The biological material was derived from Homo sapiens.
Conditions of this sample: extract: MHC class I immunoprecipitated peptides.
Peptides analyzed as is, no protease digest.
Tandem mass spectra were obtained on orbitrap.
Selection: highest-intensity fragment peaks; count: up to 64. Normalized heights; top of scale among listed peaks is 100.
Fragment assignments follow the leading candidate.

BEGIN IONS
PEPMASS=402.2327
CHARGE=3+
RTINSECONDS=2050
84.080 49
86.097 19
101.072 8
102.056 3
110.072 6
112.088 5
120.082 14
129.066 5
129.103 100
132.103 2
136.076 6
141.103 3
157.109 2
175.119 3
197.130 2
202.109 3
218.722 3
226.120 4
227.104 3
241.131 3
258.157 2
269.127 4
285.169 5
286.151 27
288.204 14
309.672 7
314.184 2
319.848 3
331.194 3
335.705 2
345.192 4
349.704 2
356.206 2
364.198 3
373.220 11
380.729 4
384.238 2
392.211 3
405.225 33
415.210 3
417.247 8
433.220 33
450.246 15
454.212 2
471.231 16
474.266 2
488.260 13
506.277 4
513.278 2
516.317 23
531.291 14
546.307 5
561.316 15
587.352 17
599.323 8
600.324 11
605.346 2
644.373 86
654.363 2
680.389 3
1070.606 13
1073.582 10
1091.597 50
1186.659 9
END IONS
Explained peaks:
m/z 84.080: imm K-17
m/z 86.097: imm L/I
m/z 101.072: internal GA-28
m/z 102.056: imm E
m/z 112.088: imm R-17
m/z 120.082: imm F
m/z 129.066: internal GA
m/z 132.103: y1
m/z 258.157: a2
m/z 269.127: b2-17
m/z 286.151: b2
m/z 309.672: b5^2
m/z 345.192: b6^2
m/z 384.238: internal GAVR
m/z 405.225: a3
m/z 415.210: b3-18
m/z 417.247: y3
m/z 433.220: b3
m/z 516.317: y4
m/z 561.316: b4
m/z 587.352: y5
m/z 600.324: b5-18
m/z 644.373: y6
m/z 1073.582: b9
Possible sequences:
* REFKGAVREI 95%
Mods: none | Chemical formula: C53H89N17O15 | Precursor error: +3.2 ppm | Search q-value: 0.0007 | Protein: Nucleolar protein 14 (NOP14, P78316) | Observed mass: 1203.676 Da